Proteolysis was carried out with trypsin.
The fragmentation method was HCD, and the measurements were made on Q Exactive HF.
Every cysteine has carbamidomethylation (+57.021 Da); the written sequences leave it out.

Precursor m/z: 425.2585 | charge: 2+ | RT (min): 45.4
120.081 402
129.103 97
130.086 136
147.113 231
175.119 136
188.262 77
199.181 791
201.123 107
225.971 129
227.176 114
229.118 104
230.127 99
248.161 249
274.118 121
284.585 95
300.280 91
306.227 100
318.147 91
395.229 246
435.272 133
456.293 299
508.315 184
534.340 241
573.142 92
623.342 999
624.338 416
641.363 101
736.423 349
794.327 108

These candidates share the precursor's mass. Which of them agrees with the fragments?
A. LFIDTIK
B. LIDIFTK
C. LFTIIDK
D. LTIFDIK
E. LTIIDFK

(B)
In terms of matched b and y ions, the counts are 2 for A, 7 for B, 2 for C, 2 for D and 2 for E.

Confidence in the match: confident, 98%
Peak assignments: 120.08: imm F, 129.10: y1-H2O, 130.09: y1-NH3, 147.11: y1, 199.18: a2, 201.12: int ID-CO, 227.18: b2, 229.12: int ID, 248.16: y2, 395.23: y3, 508.32: y4, 623.34: y5, 736.42: y6